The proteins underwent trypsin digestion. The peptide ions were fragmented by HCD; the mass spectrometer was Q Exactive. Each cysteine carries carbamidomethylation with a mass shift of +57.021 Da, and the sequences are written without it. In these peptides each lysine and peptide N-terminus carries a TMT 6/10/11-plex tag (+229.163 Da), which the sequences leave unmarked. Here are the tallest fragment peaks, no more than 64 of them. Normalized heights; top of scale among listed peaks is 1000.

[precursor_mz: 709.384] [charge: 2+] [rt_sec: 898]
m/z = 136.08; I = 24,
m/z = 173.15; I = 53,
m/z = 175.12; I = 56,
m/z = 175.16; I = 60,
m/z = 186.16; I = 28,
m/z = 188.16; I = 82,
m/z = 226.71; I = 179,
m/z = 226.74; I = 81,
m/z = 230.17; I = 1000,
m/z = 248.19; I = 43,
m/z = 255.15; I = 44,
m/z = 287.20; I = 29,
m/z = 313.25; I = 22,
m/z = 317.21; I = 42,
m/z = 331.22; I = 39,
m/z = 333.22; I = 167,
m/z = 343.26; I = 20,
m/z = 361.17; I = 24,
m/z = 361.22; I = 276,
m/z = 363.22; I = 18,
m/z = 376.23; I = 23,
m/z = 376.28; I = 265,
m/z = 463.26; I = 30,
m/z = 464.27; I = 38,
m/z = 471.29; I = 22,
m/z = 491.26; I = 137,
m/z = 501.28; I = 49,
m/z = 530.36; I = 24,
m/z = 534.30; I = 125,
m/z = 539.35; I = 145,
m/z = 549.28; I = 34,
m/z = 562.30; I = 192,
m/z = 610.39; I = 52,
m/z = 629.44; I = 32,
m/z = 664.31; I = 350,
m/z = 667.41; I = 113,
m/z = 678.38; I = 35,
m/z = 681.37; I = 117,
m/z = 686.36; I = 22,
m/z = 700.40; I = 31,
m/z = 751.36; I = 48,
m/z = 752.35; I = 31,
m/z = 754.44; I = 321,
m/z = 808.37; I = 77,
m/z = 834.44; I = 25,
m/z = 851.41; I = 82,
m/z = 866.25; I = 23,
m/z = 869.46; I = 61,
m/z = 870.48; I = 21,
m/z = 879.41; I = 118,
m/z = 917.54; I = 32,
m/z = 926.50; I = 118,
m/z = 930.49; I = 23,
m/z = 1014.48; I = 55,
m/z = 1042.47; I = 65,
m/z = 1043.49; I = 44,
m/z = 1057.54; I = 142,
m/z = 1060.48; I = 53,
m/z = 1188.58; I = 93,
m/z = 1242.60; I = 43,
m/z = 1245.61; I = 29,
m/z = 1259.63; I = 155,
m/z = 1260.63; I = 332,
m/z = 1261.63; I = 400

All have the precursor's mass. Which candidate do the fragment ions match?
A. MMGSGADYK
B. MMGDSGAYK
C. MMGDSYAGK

B. The matched b and y ions number 10 for A, 15 for B and 11 for C.

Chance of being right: 0.90
Assignments: imm(Y) at 136.08, intact tag at 230.17, a(1)+ at 333.22, b(1)+ at 361.22, y(1)+ at 376.28, a(2)+ at 464.27, y(2)+ at 539.35, b(3)+ at 549.28, y(3)+ at 610.39, b(4)+ at 664.31, y(4)+ at 667.41, b(5)+ at 751.36, b(5)+ M+1 at 752.35, y(5)+ at 754.44, b(6)+ at 808.37, a(7)+ at 851.41, y(6)+ at 869.46, y(6)+ M+1 at 870.48, b(7)+ at 879.41, y(7)+ at 926.50, a(8)+ at 1014.48, b(8)+ at 1042.47, b(8)+ M+1 at 1043.49, y(8)+ at 1057.54